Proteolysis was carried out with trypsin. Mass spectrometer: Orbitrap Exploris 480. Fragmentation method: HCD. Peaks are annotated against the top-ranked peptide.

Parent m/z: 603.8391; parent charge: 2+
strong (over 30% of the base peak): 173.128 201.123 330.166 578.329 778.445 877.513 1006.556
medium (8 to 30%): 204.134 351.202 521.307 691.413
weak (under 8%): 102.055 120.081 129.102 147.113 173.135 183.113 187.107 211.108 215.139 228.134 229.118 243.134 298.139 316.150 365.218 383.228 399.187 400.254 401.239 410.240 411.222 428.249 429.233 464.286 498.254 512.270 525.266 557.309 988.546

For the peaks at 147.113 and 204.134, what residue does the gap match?
A gap of 57.021 fits glycine (G), residue mass 57.021.

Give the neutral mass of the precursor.
First m/z − 1.00728, then × 2: 1205.664 Da.

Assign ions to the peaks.
y1 at 147.113 | y2 at 204.134 | y3 at 351.202 | y4 at 464.286 | y5 at 521.307 | y6 at 578.329 | y7 at 691.413 | y8 at 778.445 | y9 at 877.513 | y10 at 1006.556 | b2 at 201.123 | b3 at 330.166 | b4 at 429.233 | y1-H2O at 129.102 | y2-NH3 at 187.107 | y10-H2O at 988.546 | b2-H2O at 183.113 | b4-H2O at 411.222 | b5-H2O at 498.254 | a2 at 173.128 | a4 at 401.239 | internal-EV-H2O at 211.108 | internal-LE-CO at 215.139 | internal-LGG at 228.134 | internal-EV at 229.118 | internal-LE at 243.134 | internal-EVS-H2O at 298.139 | internal-EVS at 316.150 | imm. E at 102.055 | imm. F at 120.081

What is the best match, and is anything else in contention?
SLEVSLGGLFGK (confident, 99%)

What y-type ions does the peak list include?
y1, y2, y3, y4, y5, y6, y7, y8, y9 and y10.

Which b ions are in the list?
b2, b3 and b4.

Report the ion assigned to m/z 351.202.
The identity of the m/z 351.202 peak is y3: the last 3 residues (FGK), charge 1+.